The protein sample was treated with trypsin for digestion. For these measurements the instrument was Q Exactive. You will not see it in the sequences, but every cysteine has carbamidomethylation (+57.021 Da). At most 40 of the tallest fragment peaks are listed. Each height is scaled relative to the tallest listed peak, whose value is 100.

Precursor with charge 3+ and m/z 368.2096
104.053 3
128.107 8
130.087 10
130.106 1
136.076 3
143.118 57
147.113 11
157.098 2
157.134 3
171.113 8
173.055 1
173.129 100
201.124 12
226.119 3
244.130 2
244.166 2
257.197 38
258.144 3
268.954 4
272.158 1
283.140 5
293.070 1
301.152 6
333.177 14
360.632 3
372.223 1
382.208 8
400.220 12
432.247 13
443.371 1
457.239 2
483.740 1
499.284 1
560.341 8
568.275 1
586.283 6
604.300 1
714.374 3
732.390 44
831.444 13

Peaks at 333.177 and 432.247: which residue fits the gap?
Delta = 99.070; match: valine (V) (residue mass 99.068).

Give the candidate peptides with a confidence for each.
SLAVGDKVGEK
Probability correct: 0.99

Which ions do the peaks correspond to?
130.087 (y1-NH3), 143.118 (AV-CO internal), 147.113 (y1), 157.098 (VG internal), 171.113 (AV internal), 173.055 (GD internal), 173.129 (a2), 201.124 (b2), 244.130 (DK internal), 244.166 (a3), 258.144 (y2-H2O), 272.158 (b3), 301.152 (GDK internal), 333.177 (y3), 400.220 (VGDK internal), 432.247 (y4), 499.284 (y10-H2O++), 560.341 (y5), 714.374 (y7-H2O), 732.390 (y7)

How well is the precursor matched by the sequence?
Taking 368.2083 as the calculated m/z, the error equals +3.6 ppm.

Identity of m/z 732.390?
m/z 732.390 is assigned as y7, that is, the last 7 residues (GDKVGEK), charge 1+.

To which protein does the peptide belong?
Lipoprotein (HMPREF9195_00111, A0AA87NTA4, Treponema medium), residues 47 to 57.